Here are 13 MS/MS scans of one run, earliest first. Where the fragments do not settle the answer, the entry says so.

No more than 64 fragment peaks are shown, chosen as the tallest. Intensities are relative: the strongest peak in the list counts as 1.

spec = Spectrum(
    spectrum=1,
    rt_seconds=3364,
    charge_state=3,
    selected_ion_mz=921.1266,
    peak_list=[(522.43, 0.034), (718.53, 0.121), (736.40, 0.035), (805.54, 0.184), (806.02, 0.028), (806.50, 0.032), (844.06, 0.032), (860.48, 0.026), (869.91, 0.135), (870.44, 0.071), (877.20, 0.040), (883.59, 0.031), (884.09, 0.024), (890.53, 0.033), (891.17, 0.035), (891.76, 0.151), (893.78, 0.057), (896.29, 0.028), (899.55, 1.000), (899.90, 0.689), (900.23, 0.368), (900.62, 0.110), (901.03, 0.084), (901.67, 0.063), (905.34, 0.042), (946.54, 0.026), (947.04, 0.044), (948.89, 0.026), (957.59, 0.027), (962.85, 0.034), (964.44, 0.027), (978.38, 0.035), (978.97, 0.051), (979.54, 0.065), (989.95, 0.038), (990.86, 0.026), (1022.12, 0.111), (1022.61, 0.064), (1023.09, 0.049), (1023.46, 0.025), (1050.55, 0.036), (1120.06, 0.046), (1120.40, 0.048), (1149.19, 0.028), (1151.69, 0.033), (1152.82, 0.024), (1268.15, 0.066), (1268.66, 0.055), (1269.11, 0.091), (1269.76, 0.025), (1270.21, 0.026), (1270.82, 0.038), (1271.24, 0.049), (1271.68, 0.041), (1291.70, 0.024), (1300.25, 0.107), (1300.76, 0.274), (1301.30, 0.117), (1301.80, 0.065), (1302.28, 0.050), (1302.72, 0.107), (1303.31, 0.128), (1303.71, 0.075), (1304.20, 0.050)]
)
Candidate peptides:
1. [TMTpro]-C[Carbamidomethyl]C[Carbamidomethyl]M[Oxidation]GMC[Carbamidomethyl]GK[TMTpro]SC[Carbamidomethyl]VSPVK[TMTpro]A via the M+1 peak (very weak, 35%)
2. [TMTpro]-C[Carbamidomethyl]C[Carbamidomethyl]MGM[Oxidation]C[Carbamidomethyl]GK[TMTpro]SC[Carbamidomethyl]VSPVK[TMTpro]A via the M+1 peak (very weak, 25%)
3. anything else (weak, 40%)
Localization is not certain.
Explained peaks for the first candidate: 522.43 y2; 718.53 y4; 805.54 y5 or b8²⁺; 1022.12 b12²⁺; 1120.40 b6; 1151.69 y8; 1152.82 y8+i

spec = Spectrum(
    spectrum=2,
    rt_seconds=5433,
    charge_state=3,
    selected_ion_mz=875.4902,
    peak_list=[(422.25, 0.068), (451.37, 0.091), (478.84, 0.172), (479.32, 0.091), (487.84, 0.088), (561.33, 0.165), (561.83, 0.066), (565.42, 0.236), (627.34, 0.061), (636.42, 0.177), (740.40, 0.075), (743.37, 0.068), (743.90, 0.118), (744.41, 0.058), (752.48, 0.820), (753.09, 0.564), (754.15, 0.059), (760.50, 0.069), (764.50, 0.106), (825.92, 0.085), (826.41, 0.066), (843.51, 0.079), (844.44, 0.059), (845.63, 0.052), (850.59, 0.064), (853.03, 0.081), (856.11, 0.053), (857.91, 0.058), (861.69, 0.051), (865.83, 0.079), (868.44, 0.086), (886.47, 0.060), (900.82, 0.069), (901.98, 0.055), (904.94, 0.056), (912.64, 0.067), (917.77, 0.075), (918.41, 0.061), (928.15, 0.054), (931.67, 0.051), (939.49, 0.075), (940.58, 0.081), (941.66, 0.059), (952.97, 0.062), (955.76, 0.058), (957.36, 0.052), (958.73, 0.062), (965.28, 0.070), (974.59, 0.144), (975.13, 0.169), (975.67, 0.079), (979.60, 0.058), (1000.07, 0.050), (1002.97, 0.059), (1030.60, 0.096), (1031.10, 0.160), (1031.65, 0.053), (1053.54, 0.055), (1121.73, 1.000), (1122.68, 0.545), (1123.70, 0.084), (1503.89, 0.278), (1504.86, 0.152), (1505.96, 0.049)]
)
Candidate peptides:
1. [TMTpro]-ATPSVTLFPPSSEELQANK[TMTpro] (weak, 55%)
2. [TMTpro]-ASPTVTLFPPSSEELQANK[TMTpro] (very weak, 35%)
The evidence is split between these peptides.
Explained peaks for the first candidate: 451.37 y1; 487.84 b7²⁺; 561.33 b8²⁺; 565.42 y2; 636.42 y3; 752.48 y11²⁺; 760.50 b5; 764.50 y4; 825.92 y12²⁺; 843.51 b6-H2O; 861.69 b6; 974.59 b7; 1030.60 b17²⁺; 1121.73 b8; 1122.68 b8+i; 1503.89 y11; 1504.86 y11+i

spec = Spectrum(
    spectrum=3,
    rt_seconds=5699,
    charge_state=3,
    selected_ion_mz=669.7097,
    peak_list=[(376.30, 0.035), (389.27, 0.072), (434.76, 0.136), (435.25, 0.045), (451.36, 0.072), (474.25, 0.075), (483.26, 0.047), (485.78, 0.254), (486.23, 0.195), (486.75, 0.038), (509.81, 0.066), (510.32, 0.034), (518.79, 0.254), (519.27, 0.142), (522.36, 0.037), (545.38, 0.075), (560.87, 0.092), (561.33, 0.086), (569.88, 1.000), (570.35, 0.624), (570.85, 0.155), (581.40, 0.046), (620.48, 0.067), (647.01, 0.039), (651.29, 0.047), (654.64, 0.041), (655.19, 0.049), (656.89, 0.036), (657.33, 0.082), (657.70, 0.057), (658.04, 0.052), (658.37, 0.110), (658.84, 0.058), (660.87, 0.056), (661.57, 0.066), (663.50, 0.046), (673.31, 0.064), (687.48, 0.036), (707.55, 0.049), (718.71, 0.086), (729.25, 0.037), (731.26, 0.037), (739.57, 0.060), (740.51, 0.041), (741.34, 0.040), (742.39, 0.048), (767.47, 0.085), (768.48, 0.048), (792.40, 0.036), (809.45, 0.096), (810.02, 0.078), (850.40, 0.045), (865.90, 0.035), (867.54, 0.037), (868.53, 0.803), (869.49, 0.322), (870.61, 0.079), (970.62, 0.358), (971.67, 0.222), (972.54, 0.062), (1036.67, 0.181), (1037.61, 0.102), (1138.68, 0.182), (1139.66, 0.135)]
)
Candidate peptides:
1. [TMTpro]-FEWTPAPTVQGVITR via the M+1 peak (very strong, 99%)
Explained peaks: 389.27 y3; 434.76 b4²⁺; 485.78 y9²⁺; 518.79 b6²⁺; 545.38 y5; 560.87 y11-H2O²⁺; 569.88 y11²⁺; 581.40 b2; 620.48 y12²⁺; 658.37 b9-H2O²⁺; 767.47 b3; 768.48 b3+i; 809.45 b12²⁺; 868.53 b4; 869.49 b4+i; 970.62 y9; 971.67 y9+i; 1036.67 b6; 1037.61 b6+i; 1138.68 y11; 1139.66 y11+i

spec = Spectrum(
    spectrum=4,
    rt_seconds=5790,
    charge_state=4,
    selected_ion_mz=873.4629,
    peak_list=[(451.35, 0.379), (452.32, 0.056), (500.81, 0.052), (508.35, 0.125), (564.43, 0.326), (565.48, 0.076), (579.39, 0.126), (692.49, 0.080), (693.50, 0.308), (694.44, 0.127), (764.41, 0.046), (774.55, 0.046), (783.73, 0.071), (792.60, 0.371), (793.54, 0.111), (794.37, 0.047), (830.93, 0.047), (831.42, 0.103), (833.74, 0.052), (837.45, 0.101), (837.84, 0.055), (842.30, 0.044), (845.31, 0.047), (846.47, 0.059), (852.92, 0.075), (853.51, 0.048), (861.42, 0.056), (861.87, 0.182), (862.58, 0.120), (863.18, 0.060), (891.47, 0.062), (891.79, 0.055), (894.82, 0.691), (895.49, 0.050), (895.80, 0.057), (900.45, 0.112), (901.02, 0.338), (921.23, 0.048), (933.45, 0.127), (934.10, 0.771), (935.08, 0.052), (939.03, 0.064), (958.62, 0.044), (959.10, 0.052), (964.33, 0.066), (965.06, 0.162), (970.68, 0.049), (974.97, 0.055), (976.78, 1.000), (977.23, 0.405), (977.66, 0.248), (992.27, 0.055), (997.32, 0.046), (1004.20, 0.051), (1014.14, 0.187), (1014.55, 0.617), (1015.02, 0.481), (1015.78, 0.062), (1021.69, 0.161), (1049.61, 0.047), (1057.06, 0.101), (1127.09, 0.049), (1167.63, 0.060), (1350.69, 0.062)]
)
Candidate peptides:
1. [TMTpro]-MSLQHVTTPYFRDEELSC[Carbamidomethyl]TVVELK[TMTpro] (strong, 90%)
Explained peaks: 451.35 y1; 452.32 y1+i; 500.81 b6²⁺; 564.43 y2; 565.48 y2+i; 693.50 y3; 694.44 y3+i; 764.41 b4; 774.55 y4-H2O; 792.60 y4; 793.54 y4+i; 831.42 y18³⁺; 900.45 b20³⁺; 976.78 b22³⁺; 1015.02 y14²⁺

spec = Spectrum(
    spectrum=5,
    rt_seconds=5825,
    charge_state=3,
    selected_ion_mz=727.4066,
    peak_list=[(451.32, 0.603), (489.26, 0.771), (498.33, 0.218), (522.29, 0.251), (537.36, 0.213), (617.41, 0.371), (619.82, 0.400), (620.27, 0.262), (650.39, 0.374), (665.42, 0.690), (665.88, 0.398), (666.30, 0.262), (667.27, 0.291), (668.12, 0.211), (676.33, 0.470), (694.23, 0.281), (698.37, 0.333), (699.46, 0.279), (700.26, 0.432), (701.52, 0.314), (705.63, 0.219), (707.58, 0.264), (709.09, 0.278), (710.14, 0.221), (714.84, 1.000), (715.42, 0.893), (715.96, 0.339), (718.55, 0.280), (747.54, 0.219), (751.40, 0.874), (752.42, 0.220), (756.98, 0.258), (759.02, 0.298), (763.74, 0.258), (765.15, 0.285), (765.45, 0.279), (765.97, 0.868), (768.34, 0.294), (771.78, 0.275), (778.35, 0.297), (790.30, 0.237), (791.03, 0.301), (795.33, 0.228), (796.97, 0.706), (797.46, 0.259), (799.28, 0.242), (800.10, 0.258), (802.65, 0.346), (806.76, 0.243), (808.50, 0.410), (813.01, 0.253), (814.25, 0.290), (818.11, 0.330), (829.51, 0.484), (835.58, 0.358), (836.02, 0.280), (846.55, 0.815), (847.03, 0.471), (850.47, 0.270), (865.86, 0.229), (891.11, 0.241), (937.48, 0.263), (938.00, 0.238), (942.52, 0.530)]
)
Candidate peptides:
1. [TMTpro]-AAAVSSGFN[Deamidated]GAIQLVSLGGR (moderate, 65%)
2. anything else (very weak, 35%)
Explained peaks: 489.26 y5; 617.41 b4; 619.82 b11²⁺; 676.33 b12²⁺; 701.52 y7; 796.97 b14²⁺; 829.51 y8; 846.55 b15²⁺; 942.52 y9

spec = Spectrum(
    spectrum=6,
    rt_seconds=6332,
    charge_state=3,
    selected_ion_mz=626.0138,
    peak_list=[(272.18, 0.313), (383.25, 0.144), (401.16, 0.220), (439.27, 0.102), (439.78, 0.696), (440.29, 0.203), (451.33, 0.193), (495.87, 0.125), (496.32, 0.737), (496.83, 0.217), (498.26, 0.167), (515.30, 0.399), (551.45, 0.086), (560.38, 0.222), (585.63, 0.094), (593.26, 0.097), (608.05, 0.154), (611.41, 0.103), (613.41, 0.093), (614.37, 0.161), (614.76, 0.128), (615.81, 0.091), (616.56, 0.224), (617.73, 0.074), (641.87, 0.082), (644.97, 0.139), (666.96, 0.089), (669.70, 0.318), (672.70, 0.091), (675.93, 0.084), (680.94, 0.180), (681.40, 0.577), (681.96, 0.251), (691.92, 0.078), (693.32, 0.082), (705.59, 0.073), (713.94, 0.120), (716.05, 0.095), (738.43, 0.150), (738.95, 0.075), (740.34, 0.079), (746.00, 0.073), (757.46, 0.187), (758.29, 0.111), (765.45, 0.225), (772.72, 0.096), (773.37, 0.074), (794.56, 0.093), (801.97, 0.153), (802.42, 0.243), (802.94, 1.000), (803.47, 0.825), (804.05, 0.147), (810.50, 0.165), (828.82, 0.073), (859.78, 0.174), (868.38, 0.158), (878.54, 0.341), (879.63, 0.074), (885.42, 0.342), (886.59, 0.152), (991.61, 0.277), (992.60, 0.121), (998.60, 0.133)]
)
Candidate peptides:
1. [TMTpro]-GFQQLLQELNQ[Deamidated]PR (strong, 95%)
Explained peaks: 272.18 y2; 383.25 y3-H2O or b4²⁺; 401.16 y3; 439.78 b5²⁺; 496.32 b6²⁺; 498.26 y4-NH3; 515.30 y4; 551.45 b7-H2O²⁺; 560.38 b7²⁺; 681.40 b9²⁺; 738.43 b10²⁺; 740.34 y6-NH3; 757.46 y6; 758.29 y6+i; 765.45 b4; 802.94 b11²⁺; 878.54 b5; 879.63 b5+i; 885.42 y7; 886.59 y7+i; 991.61 b6; 992.60 b6+i; 998.60 y8

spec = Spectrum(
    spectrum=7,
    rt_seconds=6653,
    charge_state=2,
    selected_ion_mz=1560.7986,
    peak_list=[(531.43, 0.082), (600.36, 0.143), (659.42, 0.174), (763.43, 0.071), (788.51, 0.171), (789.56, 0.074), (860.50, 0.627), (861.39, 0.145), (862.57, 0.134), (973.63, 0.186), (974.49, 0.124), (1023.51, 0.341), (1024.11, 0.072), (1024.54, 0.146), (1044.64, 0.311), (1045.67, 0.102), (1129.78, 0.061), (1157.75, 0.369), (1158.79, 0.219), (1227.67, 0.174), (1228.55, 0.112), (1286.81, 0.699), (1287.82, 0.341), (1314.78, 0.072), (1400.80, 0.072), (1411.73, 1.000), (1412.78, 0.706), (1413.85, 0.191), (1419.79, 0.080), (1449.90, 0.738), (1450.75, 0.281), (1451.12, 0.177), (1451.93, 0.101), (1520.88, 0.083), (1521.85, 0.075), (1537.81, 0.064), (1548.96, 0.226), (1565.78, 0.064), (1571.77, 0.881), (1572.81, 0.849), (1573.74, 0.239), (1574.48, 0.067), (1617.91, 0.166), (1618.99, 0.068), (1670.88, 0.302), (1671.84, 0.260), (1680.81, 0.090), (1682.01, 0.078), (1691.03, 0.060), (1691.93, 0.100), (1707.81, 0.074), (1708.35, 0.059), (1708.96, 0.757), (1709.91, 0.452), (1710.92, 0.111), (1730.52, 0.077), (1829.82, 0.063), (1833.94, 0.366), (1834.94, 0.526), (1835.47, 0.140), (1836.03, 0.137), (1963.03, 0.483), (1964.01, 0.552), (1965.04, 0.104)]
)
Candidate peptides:
1. [TMTpro]-LLQEGQALEYVC[Carbamidomethyl]PSGFYPYPVQTR via the M+1 peak (very strong, 99%)
Explained peaks: 531.43 b2; 600.36 y5; 659.42 b3; 763.43 y6; 788.51 b4; 789.56 b4+i; 860.50 y7; 861.39 y7+i; 973.63 b6; 974.49 b6+i; 1023.51 y8; 1044.64 b7; 1045.67 b7+i; 1129.78 a8; 1157.75 b8; 1158.79 b8+i; 1227.67 y10; 1228.55 y10+i; 1286.81 b9; 1287.82 b9+i; 1314.78 y11; 1411.73 y12; 1412.78 y12+i; 1449.90 b10; 1450.75 b10+i; 1520.88 a11; 1548.96 b11; 1571.77 y13; 1572.81 y13+i; 1670.88 y14; 1671.84 y14+i; 1691.03 b12-H2O; 1691.93 b12-NH3; 1708.96 b12; 1709.91 b12+i; 1833.94 y15; 1963.03 y16; 1964.01 y16+i

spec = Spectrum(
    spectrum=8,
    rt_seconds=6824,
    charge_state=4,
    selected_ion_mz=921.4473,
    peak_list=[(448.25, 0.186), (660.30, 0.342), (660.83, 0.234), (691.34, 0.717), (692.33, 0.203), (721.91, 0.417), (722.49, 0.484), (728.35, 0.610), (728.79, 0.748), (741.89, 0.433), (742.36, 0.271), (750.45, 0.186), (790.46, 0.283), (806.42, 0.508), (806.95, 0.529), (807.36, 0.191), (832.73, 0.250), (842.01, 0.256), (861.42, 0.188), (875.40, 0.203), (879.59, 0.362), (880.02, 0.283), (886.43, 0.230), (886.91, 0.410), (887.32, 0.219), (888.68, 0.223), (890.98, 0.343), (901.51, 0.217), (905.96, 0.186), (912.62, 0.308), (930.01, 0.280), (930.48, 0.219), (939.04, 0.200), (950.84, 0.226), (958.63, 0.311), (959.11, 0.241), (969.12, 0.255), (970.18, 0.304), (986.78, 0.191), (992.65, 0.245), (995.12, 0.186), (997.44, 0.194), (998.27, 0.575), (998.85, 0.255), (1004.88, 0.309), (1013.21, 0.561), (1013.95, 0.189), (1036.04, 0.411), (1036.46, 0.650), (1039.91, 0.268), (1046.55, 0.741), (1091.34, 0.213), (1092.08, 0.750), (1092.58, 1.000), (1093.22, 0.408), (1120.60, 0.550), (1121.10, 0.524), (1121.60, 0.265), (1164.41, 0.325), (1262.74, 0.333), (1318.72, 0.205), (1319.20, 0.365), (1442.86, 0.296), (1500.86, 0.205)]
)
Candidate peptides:
1. [TMTpro]-HFIQDTC[Carbamidomethyl]LYEC[Carbamidomethyl]SPNLGPWIQQVDQSWR via the M+1 peak (weak, 45%)
2. [TMTpro]-HFIQDTC[Carbamidomethyl]LYEC[Carbamidomethyl]SPN[Deamidated]LGPWIQQVDQSWR (weak, 40%)
3. anything else (very weak, 15%)
The extra dalton could be deamidation or an isotope peak.
Explained peaks for the first candidate: 448.25 y3; 660.30 b8²⁺; 691.34 y5; 692.33 y5+i; 721.91 y11²⁺; 741.89 b9²⁺; 750.45 y12²⁺; 790.46 y6; 806.42 b10²⁺; 806.95 y13²⁺; 886.43 b11²⁺; 901.51 y7-NH3; 912.62 y15²⁺; 930.01 b12²⁺; 1036.46 y17²⁺; 1046.55 y8 or b6; 1092.08 b15²⁺; 1120.60 b16²⁺; 1318.72 y21²⁺ or b19²⁺; 1442.86 y11

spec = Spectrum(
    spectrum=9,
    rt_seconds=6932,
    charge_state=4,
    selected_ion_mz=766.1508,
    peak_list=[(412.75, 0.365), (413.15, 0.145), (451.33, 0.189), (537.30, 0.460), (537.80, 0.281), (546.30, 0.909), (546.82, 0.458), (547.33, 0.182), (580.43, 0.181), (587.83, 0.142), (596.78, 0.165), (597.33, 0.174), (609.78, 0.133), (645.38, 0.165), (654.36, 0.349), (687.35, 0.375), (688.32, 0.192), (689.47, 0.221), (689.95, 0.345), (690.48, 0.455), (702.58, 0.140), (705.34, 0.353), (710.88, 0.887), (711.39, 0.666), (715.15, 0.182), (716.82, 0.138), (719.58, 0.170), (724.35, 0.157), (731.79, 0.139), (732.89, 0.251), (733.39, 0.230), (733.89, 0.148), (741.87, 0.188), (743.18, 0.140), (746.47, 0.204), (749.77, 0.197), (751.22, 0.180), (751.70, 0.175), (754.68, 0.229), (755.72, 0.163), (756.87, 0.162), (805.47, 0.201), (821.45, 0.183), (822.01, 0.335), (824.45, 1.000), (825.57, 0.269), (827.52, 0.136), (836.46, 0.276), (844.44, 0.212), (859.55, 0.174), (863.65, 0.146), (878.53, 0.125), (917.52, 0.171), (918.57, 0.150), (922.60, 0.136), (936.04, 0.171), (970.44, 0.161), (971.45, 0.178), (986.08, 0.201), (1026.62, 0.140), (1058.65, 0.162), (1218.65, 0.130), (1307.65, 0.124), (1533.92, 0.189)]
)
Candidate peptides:
1. [TMTpro]-ELSQDTITDLLPNVC[Carbamidomethyl]SFPM[Oxidation]EK[TMTpro] (very strong, 98%)
Explained peaks: 412.75 y4²⁺; 451.33 y1; 546.30 b7²⁺; 580.43 y2; 609.78 y7²⁺; 654.36 b9²⁺; 710.88 b10²⁺; 821.45 y11²⁺; 824.45 y4; 825.57 y4+i; 922.60 b14²⁺; 971.45 y5; 986.08 y14²⁺; 1058.65 y6; 1218.65 y7; 1307.65 b9; 1533.92 b11

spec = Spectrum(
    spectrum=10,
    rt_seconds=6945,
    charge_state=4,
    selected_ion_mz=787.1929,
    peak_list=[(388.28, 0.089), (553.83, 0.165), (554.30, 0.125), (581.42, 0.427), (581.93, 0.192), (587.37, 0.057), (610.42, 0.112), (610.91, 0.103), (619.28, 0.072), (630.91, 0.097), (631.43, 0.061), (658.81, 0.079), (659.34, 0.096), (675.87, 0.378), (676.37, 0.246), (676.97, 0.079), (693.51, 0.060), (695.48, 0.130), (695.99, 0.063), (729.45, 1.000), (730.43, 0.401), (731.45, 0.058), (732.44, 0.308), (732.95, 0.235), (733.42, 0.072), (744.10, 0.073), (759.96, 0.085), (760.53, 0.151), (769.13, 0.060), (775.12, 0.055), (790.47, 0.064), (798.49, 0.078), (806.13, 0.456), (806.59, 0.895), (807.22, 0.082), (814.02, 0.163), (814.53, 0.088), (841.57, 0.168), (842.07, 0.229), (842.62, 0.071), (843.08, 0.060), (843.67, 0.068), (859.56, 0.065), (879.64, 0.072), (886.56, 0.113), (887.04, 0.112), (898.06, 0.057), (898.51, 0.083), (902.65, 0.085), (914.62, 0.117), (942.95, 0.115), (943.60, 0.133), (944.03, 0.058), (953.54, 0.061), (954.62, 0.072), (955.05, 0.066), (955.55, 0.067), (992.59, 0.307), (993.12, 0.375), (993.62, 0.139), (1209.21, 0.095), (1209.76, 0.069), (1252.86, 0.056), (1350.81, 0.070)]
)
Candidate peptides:
1. [TMTpro]-AGFIQDTSLILYEEVK[TMTpro]PNLTER via the M+1 peak (moderate, 75%)
2. [TMTpro]-AGFIQDTSLILYEEVK[TMTpro]PN[Deamidated]LTER (very weak, 5%)
3. anything else (very weak, 20%)
The extra dalton could be deamidation or an isotope peak.
Explained peaks for the first candidate: 388.28 y3-NH3; 581.42 y7²⁺; 630.91 y8²⁺ or y13-H2O³⁺; 675.87 b10²⁺; 693.51 b4; 695.48 y9²⁺; 729.45 y6; 730.43 y6+i; 732.44 b11²⁺; 759.96 y10²⁺; 814.02 b12²⁺; 841.57 y11²⁺; 898.06 y12²⁺; 942.95 b14²⁺; 954.62 y13²⁺; 992.59 b15²⁺; 1350.81 b10

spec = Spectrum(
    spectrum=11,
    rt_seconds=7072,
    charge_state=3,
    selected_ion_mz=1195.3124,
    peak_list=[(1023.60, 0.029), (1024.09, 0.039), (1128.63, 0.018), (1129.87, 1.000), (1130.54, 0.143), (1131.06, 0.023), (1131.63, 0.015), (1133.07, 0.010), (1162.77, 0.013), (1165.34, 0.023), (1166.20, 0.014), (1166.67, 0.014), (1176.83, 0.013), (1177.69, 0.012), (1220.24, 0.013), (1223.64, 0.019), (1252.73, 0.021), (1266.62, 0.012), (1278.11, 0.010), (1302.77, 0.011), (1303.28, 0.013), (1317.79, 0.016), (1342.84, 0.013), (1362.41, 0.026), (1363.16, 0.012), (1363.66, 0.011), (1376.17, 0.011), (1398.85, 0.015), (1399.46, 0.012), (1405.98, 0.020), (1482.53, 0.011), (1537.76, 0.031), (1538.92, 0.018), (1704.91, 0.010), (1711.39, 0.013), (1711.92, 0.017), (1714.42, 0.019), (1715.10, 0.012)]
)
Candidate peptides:
1. [TMTpro]-YTLNVLEDLGDGQK[TMTpro]ANDDIIVNWVNR via the M+1 peak (weak, 60%)
2. anything else (weak, 40%)
Explained peaks: 1023.60 y15²⁺; 1252.73 b8; 1537.76 b11; 1538.92 b11+i

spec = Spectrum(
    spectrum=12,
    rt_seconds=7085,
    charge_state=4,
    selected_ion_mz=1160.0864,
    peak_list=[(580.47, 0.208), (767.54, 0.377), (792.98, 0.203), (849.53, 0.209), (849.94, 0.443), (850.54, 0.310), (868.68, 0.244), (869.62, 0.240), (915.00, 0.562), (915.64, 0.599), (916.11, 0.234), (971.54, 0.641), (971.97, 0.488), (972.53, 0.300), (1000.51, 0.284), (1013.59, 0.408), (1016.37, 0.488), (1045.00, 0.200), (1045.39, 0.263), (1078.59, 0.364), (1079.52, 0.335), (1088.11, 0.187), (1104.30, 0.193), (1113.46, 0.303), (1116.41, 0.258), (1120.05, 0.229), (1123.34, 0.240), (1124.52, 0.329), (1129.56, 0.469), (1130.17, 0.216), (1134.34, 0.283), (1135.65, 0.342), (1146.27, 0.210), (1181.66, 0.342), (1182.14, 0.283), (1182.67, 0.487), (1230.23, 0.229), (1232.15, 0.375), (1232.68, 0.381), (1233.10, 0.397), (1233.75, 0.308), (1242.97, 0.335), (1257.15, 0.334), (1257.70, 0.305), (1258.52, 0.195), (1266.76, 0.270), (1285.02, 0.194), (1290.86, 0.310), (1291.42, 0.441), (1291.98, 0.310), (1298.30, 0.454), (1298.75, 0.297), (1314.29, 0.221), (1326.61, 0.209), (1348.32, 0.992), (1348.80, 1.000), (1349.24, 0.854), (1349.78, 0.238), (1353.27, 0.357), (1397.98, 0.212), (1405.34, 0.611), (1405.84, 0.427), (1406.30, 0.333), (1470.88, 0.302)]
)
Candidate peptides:
1. [TMTpro]-HLIVTPSGC[Carbamidomethyl]GEQ[Deamidated]NMITMTPTVIAVHYLDETEQWEK[TMTpro] (weak, 50%)
2. [TMTpro]-HLIVTPSGC[Carbamidomethyl]GEQN[Deamidated]MITMTPTVIAVHYLDETEQWEK[TMTpro] (very weak, 20%)
3. anything else (very weak, 30%)
Localization is not certain.
Explained peaks for the first candidate: 580.47 y2; 767.54 b4; 792.98 b12²⁺; 849.94 b13²⁺; 868.68 b5; 915.64 b14²⁺; 971.97 b15²⁺; 1088.11 b17²⁺; 1124.52 y6; 1181.66 y17²⁺; 1232.15 y18²⁺; 1291.42 b32³⁺ or y31³⁺; 1298.75 a10; 1326.61 b10; 1348.32 y20²⁺

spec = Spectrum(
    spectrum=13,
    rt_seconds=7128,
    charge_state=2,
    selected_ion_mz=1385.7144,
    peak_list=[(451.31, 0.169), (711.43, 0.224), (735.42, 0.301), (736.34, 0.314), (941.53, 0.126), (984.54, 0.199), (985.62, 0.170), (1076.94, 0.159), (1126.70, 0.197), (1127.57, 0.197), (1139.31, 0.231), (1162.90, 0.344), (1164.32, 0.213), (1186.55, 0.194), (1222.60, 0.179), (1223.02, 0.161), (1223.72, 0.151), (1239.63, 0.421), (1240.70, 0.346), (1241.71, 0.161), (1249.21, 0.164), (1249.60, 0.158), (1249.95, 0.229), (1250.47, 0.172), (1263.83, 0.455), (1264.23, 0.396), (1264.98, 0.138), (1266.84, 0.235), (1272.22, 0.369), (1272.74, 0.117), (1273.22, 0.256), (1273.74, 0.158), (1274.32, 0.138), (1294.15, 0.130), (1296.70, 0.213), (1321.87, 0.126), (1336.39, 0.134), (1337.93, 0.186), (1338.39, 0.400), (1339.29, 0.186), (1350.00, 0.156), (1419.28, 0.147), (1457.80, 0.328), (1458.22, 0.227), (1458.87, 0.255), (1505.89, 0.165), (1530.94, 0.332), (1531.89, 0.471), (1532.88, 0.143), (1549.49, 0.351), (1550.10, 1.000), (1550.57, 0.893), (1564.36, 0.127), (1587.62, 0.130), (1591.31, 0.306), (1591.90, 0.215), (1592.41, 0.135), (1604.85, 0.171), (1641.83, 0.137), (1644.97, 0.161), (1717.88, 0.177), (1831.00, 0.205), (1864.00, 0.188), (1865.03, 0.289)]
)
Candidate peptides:
1. [TMTpro]-VDTDGN[Deamidated]GYISFNELNDLFK[TMTpro] (weak, 50%)
2. [TMTpro]-VDTDGNGYISFN[Deamidated]ELNDLFK[TMTpro] (very weak, 10%)
3. anything else (weak, 40%)
Localization is not certain.
Explained peaks for the first candidate: 451.31 y1; 711.43 y3; 735.42 b4; 1126.70 y17²⁺; 1222.60 b9-H2O; 1296.70 y8; 1457.80 b11-NH3; 1530.94 y10; 1717.88 b13; 1831.00 b14; 1864.00 y13

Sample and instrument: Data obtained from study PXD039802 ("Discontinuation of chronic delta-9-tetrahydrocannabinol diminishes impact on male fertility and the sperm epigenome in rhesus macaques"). The analysed material came from Macaca mulatta. Experimental condition: run type: fraction series; material: seminal fluid; mixed conditions: pre-THC, moderate THC, heavy THC and post-discontinuation samples plus pooled reference. The proteins underwent trypsin digestion. Measured on Orbitrap Fusion. Fragment tolerance: 0.5 m/z.